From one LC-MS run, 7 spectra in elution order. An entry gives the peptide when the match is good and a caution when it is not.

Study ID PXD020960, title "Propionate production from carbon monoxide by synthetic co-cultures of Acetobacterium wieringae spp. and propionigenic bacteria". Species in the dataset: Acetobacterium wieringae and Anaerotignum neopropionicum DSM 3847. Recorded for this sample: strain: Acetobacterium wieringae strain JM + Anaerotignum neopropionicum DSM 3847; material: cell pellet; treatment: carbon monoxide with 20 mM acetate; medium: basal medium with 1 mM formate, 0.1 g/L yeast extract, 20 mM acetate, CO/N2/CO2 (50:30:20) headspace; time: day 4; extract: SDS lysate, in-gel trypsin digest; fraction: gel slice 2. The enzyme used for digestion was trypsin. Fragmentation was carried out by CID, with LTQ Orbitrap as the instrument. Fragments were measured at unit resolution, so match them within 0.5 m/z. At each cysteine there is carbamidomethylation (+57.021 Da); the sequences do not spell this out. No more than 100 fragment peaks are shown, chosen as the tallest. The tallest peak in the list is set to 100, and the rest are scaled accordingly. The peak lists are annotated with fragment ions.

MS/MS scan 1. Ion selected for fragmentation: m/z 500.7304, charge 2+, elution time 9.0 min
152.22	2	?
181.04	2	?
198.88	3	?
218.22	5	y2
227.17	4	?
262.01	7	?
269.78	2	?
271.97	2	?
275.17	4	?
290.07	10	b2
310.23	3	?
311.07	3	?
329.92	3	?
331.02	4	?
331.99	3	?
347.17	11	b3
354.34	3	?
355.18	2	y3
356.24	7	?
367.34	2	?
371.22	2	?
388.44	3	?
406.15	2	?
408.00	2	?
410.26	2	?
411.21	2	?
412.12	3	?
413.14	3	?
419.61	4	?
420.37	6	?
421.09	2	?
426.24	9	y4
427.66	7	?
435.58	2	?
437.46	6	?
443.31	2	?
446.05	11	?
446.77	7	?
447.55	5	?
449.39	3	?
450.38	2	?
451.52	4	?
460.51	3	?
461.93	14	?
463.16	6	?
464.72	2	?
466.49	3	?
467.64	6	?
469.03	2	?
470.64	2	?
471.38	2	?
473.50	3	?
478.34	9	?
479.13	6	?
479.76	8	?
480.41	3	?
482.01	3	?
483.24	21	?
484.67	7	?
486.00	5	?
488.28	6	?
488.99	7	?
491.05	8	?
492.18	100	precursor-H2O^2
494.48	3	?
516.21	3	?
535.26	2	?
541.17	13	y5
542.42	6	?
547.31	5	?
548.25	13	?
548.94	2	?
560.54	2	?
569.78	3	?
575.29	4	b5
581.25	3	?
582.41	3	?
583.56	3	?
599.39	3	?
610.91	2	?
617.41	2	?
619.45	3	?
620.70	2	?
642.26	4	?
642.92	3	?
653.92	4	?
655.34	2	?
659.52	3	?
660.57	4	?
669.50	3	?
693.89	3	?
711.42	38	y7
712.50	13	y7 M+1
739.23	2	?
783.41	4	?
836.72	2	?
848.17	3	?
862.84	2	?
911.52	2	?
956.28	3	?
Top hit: CEGLDAHAK [firm]
Calculated monoisotopic mass: 999.4444 Da
Matched intensity: 36%
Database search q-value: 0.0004
Organism: Acetobacterium wieringae
Observed mass: 999.446 Da
Order not fixed by the main ion series: C1-E2, A8-K9

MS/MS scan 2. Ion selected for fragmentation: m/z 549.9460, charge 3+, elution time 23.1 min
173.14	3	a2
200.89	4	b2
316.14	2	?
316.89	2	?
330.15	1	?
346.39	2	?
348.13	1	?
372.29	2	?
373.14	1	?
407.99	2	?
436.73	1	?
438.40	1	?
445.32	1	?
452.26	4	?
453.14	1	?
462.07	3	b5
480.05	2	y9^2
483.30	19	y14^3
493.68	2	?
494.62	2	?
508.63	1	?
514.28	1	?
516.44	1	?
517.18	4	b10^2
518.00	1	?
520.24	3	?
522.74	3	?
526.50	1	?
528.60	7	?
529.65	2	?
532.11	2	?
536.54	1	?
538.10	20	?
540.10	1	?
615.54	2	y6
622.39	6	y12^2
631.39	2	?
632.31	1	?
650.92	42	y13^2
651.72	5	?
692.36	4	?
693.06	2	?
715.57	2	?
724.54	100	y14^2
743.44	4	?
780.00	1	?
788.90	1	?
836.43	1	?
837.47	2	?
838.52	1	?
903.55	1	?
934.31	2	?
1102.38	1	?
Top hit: AEM[Oxidation]GGDLDEVVAVAKK [firm]
Calculated monoisotopic mass: 1646.8185 Da
Matched intensity: 65%
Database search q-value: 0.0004
Observed mass: 1646.816 Da
Order not fixed by the main ion series: A1-E2, D6-L7, D8-V10, V11-K16

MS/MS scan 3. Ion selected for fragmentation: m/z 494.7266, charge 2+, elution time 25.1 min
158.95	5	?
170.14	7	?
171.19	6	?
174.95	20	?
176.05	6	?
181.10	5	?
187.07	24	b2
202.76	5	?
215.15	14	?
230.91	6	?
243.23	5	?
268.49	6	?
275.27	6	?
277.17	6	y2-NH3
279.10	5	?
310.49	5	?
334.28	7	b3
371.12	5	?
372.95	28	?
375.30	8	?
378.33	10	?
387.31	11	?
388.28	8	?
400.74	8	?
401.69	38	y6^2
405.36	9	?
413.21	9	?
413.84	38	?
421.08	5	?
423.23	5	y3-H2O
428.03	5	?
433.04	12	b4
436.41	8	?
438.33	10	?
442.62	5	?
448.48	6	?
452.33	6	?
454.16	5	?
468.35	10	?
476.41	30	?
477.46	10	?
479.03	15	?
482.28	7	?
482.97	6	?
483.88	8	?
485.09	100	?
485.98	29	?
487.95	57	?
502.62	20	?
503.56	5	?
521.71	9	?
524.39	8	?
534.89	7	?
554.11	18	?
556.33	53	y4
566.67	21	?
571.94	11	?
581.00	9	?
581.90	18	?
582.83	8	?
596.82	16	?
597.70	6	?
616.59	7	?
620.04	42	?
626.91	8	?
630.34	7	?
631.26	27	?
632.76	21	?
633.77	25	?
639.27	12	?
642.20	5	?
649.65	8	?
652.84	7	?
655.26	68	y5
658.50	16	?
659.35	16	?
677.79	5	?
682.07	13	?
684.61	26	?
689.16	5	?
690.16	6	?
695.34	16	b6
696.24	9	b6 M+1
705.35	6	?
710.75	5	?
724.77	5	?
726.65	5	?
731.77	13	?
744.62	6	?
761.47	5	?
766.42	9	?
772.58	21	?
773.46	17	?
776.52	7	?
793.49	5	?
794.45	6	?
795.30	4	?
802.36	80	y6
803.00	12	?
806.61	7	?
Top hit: GEFVDM[Oxidation]FK [good]
Calculated monoisotopic mass: 987.4372 Da
Matched intensity: 22%
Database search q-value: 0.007
Organism: Acetobacterium wieringae
Observed mass: 987.439 Da
Order not fixed by the main ion series: G1-E2, D5-M6, F7-K8

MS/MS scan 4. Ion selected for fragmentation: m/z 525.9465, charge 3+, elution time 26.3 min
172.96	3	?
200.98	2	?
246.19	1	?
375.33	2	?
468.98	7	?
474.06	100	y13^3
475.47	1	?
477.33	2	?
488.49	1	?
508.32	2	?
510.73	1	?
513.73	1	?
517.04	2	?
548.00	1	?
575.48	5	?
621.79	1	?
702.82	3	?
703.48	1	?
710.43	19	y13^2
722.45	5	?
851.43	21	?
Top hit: GVPIDNLIHGGAQER [tentative]
Observed mass: 1574.818 Da

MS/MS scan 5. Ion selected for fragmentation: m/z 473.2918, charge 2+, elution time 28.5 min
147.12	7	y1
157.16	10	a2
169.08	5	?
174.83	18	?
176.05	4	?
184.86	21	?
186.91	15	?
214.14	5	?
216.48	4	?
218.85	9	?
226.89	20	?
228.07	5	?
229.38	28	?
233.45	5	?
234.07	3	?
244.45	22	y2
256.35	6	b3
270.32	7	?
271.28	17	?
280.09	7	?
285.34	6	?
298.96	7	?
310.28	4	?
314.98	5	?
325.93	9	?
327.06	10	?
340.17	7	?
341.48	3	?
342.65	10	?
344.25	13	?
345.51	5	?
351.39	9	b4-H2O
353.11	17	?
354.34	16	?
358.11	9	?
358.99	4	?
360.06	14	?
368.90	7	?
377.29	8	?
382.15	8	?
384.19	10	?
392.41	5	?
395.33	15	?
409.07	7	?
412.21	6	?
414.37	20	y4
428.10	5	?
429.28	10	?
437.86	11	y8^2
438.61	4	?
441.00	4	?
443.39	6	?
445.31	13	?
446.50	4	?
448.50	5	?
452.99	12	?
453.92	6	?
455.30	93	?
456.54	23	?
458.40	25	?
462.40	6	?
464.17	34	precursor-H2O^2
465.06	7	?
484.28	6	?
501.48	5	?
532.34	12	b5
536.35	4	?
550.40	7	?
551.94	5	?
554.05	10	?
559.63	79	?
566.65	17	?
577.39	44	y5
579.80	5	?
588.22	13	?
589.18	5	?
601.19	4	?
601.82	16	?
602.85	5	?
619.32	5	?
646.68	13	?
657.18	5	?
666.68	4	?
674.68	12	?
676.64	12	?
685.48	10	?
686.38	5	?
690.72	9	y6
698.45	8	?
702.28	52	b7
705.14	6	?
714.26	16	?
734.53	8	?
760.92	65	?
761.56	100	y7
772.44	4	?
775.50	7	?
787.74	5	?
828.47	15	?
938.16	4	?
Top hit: ALAIYGIPK [firm]
Calculated monoisotopic mass: 944.5695 Da
Matched intensity: 25%
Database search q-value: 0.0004
Observed mass: 944.569 Da
Order not fixed by the main ion series: G6-I7

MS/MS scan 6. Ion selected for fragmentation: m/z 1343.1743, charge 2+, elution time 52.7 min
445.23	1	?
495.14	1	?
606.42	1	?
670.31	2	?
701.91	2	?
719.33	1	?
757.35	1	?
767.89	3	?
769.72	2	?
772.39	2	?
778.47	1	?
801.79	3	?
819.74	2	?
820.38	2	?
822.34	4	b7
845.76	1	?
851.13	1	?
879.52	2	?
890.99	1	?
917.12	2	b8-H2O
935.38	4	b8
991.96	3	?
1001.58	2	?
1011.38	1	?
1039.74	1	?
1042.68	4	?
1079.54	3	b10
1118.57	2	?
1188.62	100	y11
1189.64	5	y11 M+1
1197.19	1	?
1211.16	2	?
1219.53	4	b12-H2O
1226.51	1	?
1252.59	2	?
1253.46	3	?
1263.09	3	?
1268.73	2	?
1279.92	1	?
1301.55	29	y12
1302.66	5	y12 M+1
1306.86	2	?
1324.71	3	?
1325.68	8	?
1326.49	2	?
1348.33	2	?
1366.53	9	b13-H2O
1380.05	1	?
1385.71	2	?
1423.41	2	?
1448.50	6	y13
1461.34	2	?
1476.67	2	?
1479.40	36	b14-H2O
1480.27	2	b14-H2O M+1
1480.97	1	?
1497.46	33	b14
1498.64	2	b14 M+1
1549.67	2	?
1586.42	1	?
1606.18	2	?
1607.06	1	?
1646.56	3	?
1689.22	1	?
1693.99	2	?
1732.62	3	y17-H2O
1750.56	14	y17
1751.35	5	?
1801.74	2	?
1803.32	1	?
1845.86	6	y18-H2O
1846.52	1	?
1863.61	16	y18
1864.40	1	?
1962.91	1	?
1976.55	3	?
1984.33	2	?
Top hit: DTDYDLVIGSGTFIPGFEEQLIGAK [good]
Calculated monoisotopic mass: 2684.3221 Da
Matched intensity: 71%
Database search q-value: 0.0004
Organism: Acetobacterium wieringae
Observed mass: 2684.334 Da
Order not fixed by the main ion series: D1-V7, G9-S10, G11-T12, P15-K25

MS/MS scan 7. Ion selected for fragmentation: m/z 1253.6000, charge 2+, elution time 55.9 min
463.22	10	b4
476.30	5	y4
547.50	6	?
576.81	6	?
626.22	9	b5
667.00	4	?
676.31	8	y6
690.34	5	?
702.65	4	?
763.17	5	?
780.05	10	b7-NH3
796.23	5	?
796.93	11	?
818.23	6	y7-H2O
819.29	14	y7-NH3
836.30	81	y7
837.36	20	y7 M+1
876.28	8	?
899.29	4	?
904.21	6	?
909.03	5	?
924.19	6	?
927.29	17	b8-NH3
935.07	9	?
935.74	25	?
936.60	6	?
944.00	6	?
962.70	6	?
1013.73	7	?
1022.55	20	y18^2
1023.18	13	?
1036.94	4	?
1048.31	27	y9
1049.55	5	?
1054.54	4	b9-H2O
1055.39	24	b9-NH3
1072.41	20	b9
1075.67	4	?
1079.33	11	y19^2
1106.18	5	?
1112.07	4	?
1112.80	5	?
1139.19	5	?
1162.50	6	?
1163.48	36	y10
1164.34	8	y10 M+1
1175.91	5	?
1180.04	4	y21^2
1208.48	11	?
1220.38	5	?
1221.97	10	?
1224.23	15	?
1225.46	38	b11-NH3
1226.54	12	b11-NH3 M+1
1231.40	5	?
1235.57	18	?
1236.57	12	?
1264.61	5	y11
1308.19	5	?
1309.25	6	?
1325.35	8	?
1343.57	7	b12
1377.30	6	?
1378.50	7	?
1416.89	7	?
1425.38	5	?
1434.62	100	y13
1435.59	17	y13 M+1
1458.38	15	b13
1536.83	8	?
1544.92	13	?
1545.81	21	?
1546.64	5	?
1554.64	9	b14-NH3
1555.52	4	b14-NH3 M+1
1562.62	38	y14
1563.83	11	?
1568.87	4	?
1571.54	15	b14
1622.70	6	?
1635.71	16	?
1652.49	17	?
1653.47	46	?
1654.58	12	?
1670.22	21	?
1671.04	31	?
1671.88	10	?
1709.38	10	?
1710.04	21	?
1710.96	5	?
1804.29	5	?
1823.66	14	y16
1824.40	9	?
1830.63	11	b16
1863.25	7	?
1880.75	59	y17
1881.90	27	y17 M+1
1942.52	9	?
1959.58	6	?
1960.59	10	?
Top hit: FSDIYGNFQGITDLVCEATDIK [firm]
Calculated monoisotopic mass: 2505.1734 Da
Matched intensity: 54%
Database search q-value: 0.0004
Organism: Acetobacterium wieringae
Observed mass: 2505.185 Da
Order not fixed by the main ion series: S2-D3, N7-F8, G10-I11, E17-A18, T19-K22